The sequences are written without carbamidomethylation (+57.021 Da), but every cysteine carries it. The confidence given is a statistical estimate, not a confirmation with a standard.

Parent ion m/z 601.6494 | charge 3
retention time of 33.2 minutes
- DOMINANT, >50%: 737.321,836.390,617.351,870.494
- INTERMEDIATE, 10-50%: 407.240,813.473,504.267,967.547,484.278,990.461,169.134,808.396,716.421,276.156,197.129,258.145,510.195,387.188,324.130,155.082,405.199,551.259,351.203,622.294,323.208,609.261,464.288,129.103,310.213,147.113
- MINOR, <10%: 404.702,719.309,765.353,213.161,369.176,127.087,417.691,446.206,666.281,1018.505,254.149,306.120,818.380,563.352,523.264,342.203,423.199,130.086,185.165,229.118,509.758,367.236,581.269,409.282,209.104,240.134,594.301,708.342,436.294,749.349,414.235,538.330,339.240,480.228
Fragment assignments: 127.09 [internal-PG-CO], 129.10 [y1-H2O], 130.09 [y1-NH3], 147.11 [y1], 155.08 [internal-PG], 169.13 [internal-VP-CO], 185.17 [internal-VI-CO], 197.13 [internal-VP], 209.10 [internal-HA], 213.16 [internal-VI], 229.12 [internal-VE], 254.15 [internal-VPG], 258.15 [y2-H2O], 276.16 [y2], 306.12 [internal-GEH-H2O], 310.21 [internal-PVI], 324.13 [internal-GEH], 342.20 [internal-IVE], 351.20 [internal-VPGP], 367.24 [internal-GPVI], 369.18 [internal-DVPG], 387.19 [y3-H2O], 405.20 [y3], 407.24 [y7++], 409.28 [internal-PVIV], 423.20 [internal-VGEH], 464.29 [internal-PGPVI], 484.28 [y9++], 504.27 [y4], 523.26 [a6], 551.26 [b6], 563.35 [internal-PGPVIV], 594.30 [a7], 617.35 [y5], 622.29 [b7], 716.42 [y6], 719.31 [b8-H2O], 737.32 [b8], 808.40 [a9], 813.47 [y7], 818.38 [b9-H2O], 836.39 [b9], 870.49 [y8], 967.55 [y9], 990.46 [b11]
Putative peptide: AGVGEHADVPGPVIVEEK - 99%
Modifications: none
Formula: C79H127N21O27
Calculated mass: 1801.9210 Da
Backbone bonds with an ion: 12 of 17
Order taken from the database: A1-H6

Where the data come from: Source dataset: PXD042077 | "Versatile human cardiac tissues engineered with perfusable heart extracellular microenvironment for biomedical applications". Sample: Sus scrofa domesticus. Proteins were proteolysed with trypsin. Acquisition: HCD on Q Exactive HF.